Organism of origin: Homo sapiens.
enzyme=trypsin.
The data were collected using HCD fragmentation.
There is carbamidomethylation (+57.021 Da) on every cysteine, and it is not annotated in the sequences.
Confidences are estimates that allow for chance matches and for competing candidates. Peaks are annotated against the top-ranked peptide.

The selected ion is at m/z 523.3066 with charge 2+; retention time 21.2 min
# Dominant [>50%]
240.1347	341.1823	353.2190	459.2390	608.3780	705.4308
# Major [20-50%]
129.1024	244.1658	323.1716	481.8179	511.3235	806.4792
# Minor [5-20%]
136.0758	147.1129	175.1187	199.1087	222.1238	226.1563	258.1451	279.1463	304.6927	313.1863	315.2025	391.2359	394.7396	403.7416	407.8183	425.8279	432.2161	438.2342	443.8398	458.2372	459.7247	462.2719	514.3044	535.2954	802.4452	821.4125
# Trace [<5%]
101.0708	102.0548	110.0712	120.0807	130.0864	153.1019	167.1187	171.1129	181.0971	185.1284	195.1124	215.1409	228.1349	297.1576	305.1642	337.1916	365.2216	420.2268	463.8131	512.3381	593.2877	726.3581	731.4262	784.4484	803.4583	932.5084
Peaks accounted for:
| m/z | ion |
|---|---|
| 147.11 | y1 +K |
| 244.17 | y2 +P |
| 315.20 | y3 +A |
| 511.32 | y5 +PV |
| 608.38 | y6 +P |
| 304.69 | y6++ |
| 705.43 | y7 +P |
| 353.22 | y7++ |
| 806.48 | y8 +T |
| 403.74 | y8++ |
| 240.13 | b2 +[Gln->pyro-Glu]-QK |
| 341.18 | b3 +T |
| 438.23 | b4 +P |
| 802.45 | b8 |
| 129.10 | y1-H2O |
| 130.09 | y1-NH3 |
| 226.16 | y2-H2O |
| 394.74 | y8-H2O++ |
| 222.12 | b2-H2O |
| 323.17 | b3-H2O |
| 420.23 | b4-H2O |
| 313.19 | a3 |
| 514.30 | precursor-H2O++ |
| 167.12 | PP-CO internal |
| 171.11 | VA internal |
| 181.10 | TP-H2O internal |
| 195.11 | PP internal |
| 199.11 | TP internal |
| 365.22 | PPVA internal |
| 391.24 | PPPV internal |
| 462.27 | PPPVA internal |
| 101.07 | imm. Q |
Match: [Gln->pyro-Glu]-QKTPPPVAPK
How sure: 0.99
Alternative assignments: -
Theoretical neutral mass: 1044.5968 Da | Mass error: +1.8 ppm | Backbone bonds with an ion: 7 of 9 | Protein match: Synaptopodin-2 (SYNPO2, Q9UMS6) | Taxon: Homo sapiens | Observed mass: 1044.599 Da